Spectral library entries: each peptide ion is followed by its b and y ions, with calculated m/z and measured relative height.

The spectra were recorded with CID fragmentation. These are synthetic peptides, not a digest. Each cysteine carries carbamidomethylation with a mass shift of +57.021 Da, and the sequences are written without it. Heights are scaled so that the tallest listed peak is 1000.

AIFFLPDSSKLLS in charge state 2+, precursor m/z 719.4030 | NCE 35
219.134:25 y2
332.218:89 y3
375.206:25 y7^2
460.313:25 y4
479.265:215 b4
480.274:114 y9^2
547.345:63 y5
553.798:51 b10^2
592.349:658 b5
610.340:835 b11^2
627.342:253 y11^2
634.377:51 y6
666.882:899 b12^2
683.884:51 y12^2
689.402:25 b6
804.429:25 b7
846.457:1000 y8
891.461:13 b8
959.541:114 y9
978.493:25 b9
1106.609:177 y10
1219.672:506 b11
1253.678:25 y11
1332.756:13 b12

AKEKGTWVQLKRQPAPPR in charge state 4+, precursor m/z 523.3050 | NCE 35
175.119:20 y1
200.139:60 b2
257.653:20 b5^2
272.172:40 y2
329.182:50 b3
354.889:30 y9^3
369.224:190 y3
397.575:40 y10^3
401.216:50 b7^2
411.241:90 y7^2
423.915:20 b11^3
430.598:150 y11^3
440.262:20 y4
450.751:120 b8^2
457.277:40 b4
475.288:340 y8^2
475.949:70 b12^3
492.625:80 y12^3
514.298:210 b5
531.830:210 y9^2
537.314:90 y5
545.314:340 y14^3
571.322:30 b10^2
574.665:130 b15^3
588.013:450 y15^3
595.859:1000 y10^2
607.016:20 b16^3
615.346:30 b6
631.027:790 y16^3
635.369:30 b11^2
639.367:20 b17^3
645.394:240 y11^2
665.373:50 y6
673.725:80 y17^3
713.420:20 b12^2
738.433:80 y12^2
777.449:30 b13^2
788.957:20 y13^2
801.425:80 b7
817.468:180 y14^2
900.494:30 b8

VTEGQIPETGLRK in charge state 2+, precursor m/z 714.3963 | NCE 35
303.214:10 y2
387.187:10 b4
416.298:30 y3
473.319:30 y4
515.246:50 b5
549.817:70 y10^2
574.367:100 y5
614.338:90 y11^2
628.330:140 b6
664.862:70 y12^2
703.410:30 y6
800.462:1000 y7
854.425:20 b8
913.547:160 y8
1041.605:30 y9
1098.627:60 y10
1227.669:20 y11
1281.680:20 b12

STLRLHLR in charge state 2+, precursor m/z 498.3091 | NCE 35
175.119:640 y1
189.087:70 b2
229.640:20 b4^2
269.677:30 y4^2
286.182:10 b5^2
288.203:190 y2
302.171:20 b3
347.727:70 y5^2
354.711:180 b6^2
404.269:180 y6^2
411.253:260 b7^2
425.262:320 y3
454.793:180 y7^2
458.272:360 b4
538.346:510 y4
571.356:100 b5
694.447:20 y5
708.415:490 b6
807.531:20 y6
821.499:1000 b7

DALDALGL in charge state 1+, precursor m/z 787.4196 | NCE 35
300.155:40 b3
302.207:20 y3
373.245:50 y4
415.182:50 b4
486.219:290 b5
488.271:30 y5
599.304:1000 b6
601.356:40 y6
656.325:390 b7